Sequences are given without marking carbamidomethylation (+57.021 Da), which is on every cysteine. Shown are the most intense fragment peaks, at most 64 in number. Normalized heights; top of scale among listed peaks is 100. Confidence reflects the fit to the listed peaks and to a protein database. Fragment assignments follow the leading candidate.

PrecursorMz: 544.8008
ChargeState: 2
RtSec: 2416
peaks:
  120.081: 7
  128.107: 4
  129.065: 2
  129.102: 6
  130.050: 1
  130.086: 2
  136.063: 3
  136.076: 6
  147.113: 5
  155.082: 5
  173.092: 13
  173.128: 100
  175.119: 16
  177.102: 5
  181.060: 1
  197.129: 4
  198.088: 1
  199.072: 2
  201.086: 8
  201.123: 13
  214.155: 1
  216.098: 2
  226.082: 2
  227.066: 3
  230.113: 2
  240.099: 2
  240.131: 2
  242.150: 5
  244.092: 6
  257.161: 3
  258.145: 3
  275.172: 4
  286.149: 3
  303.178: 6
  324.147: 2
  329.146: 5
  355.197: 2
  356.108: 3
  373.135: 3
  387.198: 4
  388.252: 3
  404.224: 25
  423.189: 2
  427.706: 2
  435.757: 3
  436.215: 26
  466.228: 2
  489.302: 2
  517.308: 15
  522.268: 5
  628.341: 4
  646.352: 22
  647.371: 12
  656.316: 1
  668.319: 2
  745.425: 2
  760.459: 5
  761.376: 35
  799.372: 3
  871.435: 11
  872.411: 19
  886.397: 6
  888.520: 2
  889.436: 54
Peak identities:
  147.113 y_1 +K
  275.172 y_2 +Q
  388.252 y_3 +L
  489.302 y_4 +T
  647.371 y_6 +TG
  760.459 y_7 +L
  888.520 y_8 +Q
  201.086 b_2 +AE
  329.146 b_3 +Q
  129.102 y_1-H2O
  130.086 y_1-NH3
  257.161 y_2-H2O
  258.145 y_2-NH3
  435.757 y_8-H2O^2+
  173.092 a_2
Best match: AEQLTGTLQK - very likely
Modifications: none | Theoretical neutral mass: 1087.5873 Da | Protein: Glutamate and aspartate transporter subunit periplasmic-binding component of ABC superfamily (gltI, Q1LRE1) | Location: 23-32 | Species: Cupriavidus metallidurans | Neutral mass: 1087.587 Da | Order not fixed by the main ion series: A1-E2, T5-G6

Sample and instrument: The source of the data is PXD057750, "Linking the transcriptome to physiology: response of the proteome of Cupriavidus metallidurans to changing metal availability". Organism(s): Cupriavidus metallidurans CH34. The sample: medium: Tris-buffered mineral salt medium with sodium gluconate. Protease used: trypsin. Recorded with HCD fragmentation (instrument: Orbitrap Exploris 480).